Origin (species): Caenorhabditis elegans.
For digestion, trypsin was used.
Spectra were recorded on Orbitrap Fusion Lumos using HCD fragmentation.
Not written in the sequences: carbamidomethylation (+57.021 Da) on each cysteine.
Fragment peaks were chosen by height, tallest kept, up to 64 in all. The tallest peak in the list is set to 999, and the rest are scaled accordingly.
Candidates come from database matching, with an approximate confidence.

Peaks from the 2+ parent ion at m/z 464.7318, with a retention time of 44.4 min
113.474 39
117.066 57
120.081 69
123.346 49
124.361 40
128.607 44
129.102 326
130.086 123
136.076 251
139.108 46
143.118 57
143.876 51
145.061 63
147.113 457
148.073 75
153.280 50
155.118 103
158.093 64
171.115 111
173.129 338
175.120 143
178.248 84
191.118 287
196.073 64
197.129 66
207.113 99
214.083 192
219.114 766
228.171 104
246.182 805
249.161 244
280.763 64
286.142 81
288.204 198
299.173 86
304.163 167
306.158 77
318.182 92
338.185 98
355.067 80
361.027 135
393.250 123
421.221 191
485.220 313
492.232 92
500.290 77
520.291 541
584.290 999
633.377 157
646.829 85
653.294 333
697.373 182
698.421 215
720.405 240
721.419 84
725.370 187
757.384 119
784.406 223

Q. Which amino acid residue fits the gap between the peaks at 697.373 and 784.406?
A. Observed 87.033, residue mass 87.032, matched to serine (S).

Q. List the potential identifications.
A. GSSIVM[Oxidation]YR [very high, 99%]

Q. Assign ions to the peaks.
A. 117.066 is a2; 136.076 is immonium Y; 145.061 is b2; 158.093 is y1-NH3; 175.120 is y1; 214.083 is b3-H2O; 338.185 is y2; 421.221 is y3-CH4SO; 485.220 is y3; 520.291 is y4-CH4SO; 584.290 is y4; 633.377 is y5-CH4SO; 697.373 is y5; 720.405 is y6-CH4SO; 784.406 is y6

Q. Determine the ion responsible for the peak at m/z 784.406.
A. Ion: y6. m/z: 784.406. Corresponds to the last 6 residues (SIVMYR), charge 1+.